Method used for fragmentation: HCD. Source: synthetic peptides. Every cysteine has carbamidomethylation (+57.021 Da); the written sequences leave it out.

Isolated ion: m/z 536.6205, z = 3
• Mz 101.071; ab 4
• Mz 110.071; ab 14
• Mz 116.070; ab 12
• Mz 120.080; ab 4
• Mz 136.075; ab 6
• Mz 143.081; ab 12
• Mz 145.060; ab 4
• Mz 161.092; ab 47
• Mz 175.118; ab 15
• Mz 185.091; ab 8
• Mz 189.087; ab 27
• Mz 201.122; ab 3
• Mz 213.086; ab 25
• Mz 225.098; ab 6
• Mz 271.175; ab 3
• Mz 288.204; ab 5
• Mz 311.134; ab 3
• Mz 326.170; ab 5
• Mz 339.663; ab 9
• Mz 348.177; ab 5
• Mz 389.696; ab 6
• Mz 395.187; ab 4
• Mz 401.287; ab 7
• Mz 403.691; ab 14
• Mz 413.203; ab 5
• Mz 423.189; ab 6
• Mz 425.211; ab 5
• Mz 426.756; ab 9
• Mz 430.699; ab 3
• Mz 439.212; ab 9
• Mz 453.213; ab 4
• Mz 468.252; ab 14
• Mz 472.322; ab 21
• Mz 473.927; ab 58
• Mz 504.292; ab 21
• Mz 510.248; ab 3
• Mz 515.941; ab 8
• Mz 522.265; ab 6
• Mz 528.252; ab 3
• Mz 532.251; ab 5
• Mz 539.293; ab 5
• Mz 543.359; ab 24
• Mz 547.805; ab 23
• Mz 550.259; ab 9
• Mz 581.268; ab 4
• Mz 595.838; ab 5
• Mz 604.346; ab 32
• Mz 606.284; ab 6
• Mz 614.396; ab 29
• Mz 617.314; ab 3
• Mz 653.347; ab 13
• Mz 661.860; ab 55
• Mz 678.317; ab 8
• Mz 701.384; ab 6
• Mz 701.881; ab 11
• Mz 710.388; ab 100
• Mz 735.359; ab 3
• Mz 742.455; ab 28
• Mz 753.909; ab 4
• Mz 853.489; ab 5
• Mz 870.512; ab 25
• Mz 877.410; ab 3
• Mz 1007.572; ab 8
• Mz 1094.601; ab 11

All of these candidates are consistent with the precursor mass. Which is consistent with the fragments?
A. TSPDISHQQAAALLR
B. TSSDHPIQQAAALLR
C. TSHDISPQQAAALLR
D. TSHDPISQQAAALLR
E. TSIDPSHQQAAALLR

A, peptide TSPDISHQQAAALLR. The b and y ions that match come to 17 for A, 11 for B, 11 for C, 11 for D and 15 for E.

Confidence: 99%
Assignments: immonium Q = 101.071, immonium H = 110.071, internal-AA = 143.081, a2 = 161.092, y1 = 175.118, internal-SP = 185.091, b2 = 189.087, internal-IS = 201.122, internal-PD = 213.086, internal-SH = 225.098, y2-NH3 = 271.175, y2 = 288.204, internal-PDI = 326.170, y3 = 401.287, internal-SPDI = 413.203, y4 = 472.322, y13(3+) = 473.927, y9(2+) = 504.292, y10-NH3(2+) = 539.293, y5 = 543.359, y10(2+) = 547.805, internal-PDISH = 550.259, y11-NH3(2+) = 595.838, y11(2+) = 604.346, y6 = 614.396, y12-NH3(2+) = 653.347, y12(2+) = 661.860, internal-PDISHQ = 678.317, y13-H2O(2+) = 701.384, y13(2+) = 710.388, y7 = 742.455, y14(2+) = 753.909, y8-NH3 = 853.489, y8 = 870.512, y9 = 1007.572, y10 = 1094.601